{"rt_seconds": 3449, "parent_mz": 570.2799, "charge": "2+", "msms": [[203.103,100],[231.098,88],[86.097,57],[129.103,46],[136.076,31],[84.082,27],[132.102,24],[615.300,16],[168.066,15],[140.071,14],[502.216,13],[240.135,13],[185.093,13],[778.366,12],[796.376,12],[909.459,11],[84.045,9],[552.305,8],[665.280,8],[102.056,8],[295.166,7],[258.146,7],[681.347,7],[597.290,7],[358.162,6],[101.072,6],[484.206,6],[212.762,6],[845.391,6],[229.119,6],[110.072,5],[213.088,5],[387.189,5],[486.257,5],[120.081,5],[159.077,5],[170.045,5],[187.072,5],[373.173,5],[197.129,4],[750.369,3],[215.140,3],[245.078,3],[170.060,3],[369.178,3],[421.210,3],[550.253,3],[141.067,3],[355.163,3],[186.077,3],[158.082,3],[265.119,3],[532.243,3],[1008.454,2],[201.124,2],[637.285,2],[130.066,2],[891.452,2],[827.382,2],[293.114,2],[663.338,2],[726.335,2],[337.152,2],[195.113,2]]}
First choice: TEIDEKEYI
Est. probability: 99%
Close rivals: nothing close
Modified residues: none; Chemical formula: C50H78N10O20; Monoisotopic mass: 1138.5394 Da; Precursor mass error: +5.1 ppm; Bond coverage: 6 of 8; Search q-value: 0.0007; Source protein: Proteasome activator complex subunit 3 (PSME3, P61289)
Fragment matches:
132.102: y1
295.166: y2
552.305: y4
681.347: y5
796.376: y6
909.459: y7
231.098: b2
845.391: b7
1008.454: b8
663.338: y5-H2O
778.366: y6-H2O
891.452: y7-H2O
213.088: b2-H2O
827.382: b7-H2O
203.103: a2
201.124: int. ID-CO
229.119: int. ID
240.135: int. EK-H2O
245.078: int. DE
258.146: int. EK
265.119: int. EY-CO
293.114: int. EY
355.163: int. DEK-H2O
358.162: int. EID
369.178: int. EKE-H2O
373.173: int. DEK
387.189: int. EKE
421.210: int. KEY
486.257: int. IDEK
502.216: int. DEKE
550.253: int. EKEY
84.045: imm E-H2O
84.082: imm K-NH3
86.097: imm L/I
102.056: imm E
136.076: imm Y

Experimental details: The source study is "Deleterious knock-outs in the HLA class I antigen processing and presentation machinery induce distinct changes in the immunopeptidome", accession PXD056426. Species sampled: Homo sapiens. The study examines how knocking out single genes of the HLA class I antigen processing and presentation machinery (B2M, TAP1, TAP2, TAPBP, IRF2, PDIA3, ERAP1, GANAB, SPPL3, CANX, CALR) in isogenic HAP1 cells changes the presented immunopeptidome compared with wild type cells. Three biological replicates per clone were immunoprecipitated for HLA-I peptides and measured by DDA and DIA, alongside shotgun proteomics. Experimental condition: strain: HAP1; material: cultured cells; extract: HLA class I immunopeptides (W6/32 immunoprecipitation). Peptides analyzed as is, no protease digest. Acquired on Q Exactive HF with HCD.